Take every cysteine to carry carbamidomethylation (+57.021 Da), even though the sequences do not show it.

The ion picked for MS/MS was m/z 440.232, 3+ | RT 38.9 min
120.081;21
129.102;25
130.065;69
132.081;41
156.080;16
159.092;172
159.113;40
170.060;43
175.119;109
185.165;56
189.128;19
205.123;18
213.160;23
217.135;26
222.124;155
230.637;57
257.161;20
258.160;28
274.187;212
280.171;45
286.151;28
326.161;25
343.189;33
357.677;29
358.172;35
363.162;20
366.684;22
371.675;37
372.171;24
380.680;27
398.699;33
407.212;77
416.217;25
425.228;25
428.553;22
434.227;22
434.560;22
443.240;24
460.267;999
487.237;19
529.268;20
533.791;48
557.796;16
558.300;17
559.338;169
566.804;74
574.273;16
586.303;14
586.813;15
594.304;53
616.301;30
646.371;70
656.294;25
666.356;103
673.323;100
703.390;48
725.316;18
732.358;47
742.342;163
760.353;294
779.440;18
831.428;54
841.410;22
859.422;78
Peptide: WRWSGSVWVR, 99%
Mods: none; Molecular formula: C63H87N19O13; Monoisotopic mass: 1317.6731 Da
Matched peaks:
159.092  immonium W
175.119  y1
222.124  y3-NH3²⁺
230.637  y3²⁺
257.161  y2-NH3
274.187  y2
280.171  y4²⁺
326.161  b2-NH3
343.189  b2
371.675  b6-H2O²⁺
372.171  b6-NH3²⁺
380.680  b6²⁺
434.227  precursor-H2O³⁺
434.560  precursor-NH3³⁺
443.240  y3-NH3
460.267  y3
529.268  b3
557.796  y9-H2O²⁺
558.300  y9-H2O²⁺ isotope
559.338  y4
566.804  y9²⁺
616.301  b4
646.371  y5
656.294  b5-NH3
673.323  b5
703.390  y6
732.358  a6
742.342  b6-H2O
760.353  b6
831.428  a7
841.410  b7-H2O
859.422  b7

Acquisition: Experimental condition: run type: standard. MS2 fragmentation method: HCD. Origin: chemical peptide synthesis.